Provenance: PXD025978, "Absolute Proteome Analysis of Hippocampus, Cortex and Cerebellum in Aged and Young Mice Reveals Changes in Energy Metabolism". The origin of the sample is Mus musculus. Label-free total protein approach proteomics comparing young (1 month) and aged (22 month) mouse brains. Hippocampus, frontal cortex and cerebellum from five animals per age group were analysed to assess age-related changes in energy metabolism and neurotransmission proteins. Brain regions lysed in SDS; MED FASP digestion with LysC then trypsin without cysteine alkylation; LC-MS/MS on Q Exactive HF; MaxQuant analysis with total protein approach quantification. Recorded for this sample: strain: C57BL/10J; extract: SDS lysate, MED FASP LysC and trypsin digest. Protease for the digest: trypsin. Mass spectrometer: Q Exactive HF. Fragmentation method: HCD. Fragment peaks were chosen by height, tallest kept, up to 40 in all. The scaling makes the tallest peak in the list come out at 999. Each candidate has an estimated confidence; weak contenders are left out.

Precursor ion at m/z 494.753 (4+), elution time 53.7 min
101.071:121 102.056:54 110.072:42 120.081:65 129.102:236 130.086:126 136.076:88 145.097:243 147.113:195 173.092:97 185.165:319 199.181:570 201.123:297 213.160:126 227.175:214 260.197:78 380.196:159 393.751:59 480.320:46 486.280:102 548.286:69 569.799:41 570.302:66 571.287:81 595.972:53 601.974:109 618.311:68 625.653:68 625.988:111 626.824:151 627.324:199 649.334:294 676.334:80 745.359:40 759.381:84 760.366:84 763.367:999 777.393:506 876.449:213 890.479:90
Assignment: TAENFRALSTGEKGFGYK (prob. 60%)
Measured neutral mass: 1974.983 Da
Ions assigned: 102.06 immonium E, 120.08 immonium F, 129.10 y1-H2O, 130.09 y1-NH3, 136.08 immonium Y, 145.10 a2, 147.11 y1, 173.09 b2, 571.29 y5, 601.97 y16(3+), 625.65 y17(3+), 625.99 y17(3+) M+1